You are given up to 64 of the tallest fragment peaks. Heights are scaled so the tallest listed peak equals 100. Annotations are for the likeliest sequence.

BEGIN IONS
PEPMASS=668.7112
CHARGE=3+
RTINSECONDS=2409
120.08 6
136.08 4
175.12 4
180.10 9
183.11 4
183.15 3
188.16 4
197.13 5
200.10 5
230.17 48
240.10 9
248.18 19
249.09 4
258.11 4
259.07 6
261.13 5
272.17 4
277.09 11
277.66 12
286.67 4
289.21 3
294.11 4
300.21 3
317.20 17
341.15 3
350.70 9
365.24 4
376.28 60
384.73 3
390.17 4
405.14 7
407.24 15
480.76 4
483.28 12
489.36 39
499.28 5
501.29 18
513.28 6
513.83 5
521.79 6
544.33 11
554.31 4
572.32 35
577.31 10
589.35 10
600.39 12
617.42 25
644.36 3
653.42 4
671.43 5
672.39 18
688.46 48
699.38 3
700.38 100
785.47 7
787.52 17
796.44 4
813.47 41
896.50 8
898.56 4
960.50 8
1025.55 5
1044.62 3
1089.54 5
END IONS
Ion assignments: AQ internal 200.10 | cleaved tag 230.17 | EQ-H2O internal 240.10 | M[Oxidation]E-CO internal 249.09 | EQ internal 258.11 | M[Oxidation]E-H2O internal 259.07 | LM[Oxidation] internal 261.13 | M[Oxidation]E internal 277.09 | a1 289.21 | b1 317.20 | y1 376.28 | LM[Oxidation]E internal 390.17 | M[Oxidation]EQ internal 405.14 | b3-H2O 483.28 | y2 489.36 | b3 501.29 | a4 544.33 | b4-H2O 554.31 | b4 572.32 | y3-NH3 600.39 | y3 617.42 | y9-NH3^2 644.36 | y4-NH3 671.43 | a5 672.39 | y4 688.46 | b5 700.38 | a6 785.47 | y5 787.52 | b6-NH3 796.44 | b6 813.47 | b7-CH4SO 896.50 | y6-NH3 898.56 | b7 960.50 | b8-CH4SO 1025.55 | y7 1044.62 | b8 1089.54
Call: [TMT6plex]-SPSAQLM[Oxidation]EQVAQLK[TMT6plex]
Confidence in the match: 0.99
Modified residues: a TMT 6/10/11-plex tag on the N-terminus, oxidation on M7 and a TMT 6/10/11-plex tag on K14; Chemical formula: C81[13C]8H152N20[15N]2O27S; Precursor mass error: -0.5 ppm; Share of listed intensity explained: 78%; Backbone bonds with an ion: 12 of 13; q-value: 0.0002; Measured neutral mass: 2003.112 Da

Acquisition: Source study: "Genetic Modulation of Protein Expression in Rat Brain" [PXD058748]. In terms of species, the sample is from Rattus norvegicus. Sample details: material: whole brain. Proteins were digested with trypsin. These are HCD spectra acquired on Orbitrap Fusion.